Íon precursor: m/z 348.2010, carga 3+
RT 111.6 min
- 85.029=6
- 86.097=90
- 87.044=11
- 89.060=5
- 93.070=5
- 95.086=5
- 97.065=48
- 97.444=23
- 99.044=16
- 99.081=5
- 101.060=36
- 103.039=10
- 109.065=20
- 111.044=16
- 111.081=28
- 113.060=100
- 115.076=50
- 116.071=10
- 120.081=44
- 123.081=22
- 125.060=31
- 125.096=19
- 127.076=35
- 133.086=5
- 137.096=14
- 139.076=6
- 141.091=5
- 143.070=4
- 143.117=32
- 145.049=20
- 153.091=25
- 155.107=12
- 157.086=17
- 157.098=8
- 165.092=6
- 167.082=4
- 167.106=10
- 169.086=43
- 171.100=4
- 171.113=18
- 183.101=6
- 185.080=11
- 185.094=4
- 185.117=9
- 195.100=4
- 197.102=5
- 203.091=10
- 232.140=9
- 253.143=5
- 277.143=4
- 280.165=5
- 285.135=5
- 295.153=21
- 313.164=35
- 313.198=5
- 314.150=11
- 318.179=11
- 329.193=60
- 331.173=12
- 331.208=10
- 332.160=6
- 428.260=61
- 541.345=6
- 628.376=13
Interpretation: RAGKPFGPGR (0.40)
Neutral mass: 1041.581 Da
Fragment annotation: 329.193 (y3), 120.081 (Imm-F), 232.140 (y2)

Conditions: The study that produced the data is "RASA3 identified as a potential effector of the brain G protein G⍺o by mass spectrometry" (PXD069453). The sample originates from Mus musculus. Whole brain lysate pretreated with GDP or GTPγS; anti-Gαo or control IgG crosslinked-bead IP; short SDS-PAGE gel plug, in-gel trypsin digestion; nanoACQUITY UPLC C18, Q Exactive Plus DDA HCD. The sample: material: whole brain lysate immunoprecipitate; treatment: control IgG IP; extract: gel plug in-gel tryptic digest. For digestion, trypsin was used. Note that the data were acquired on Q Exactive Plus with HCD fragmentation.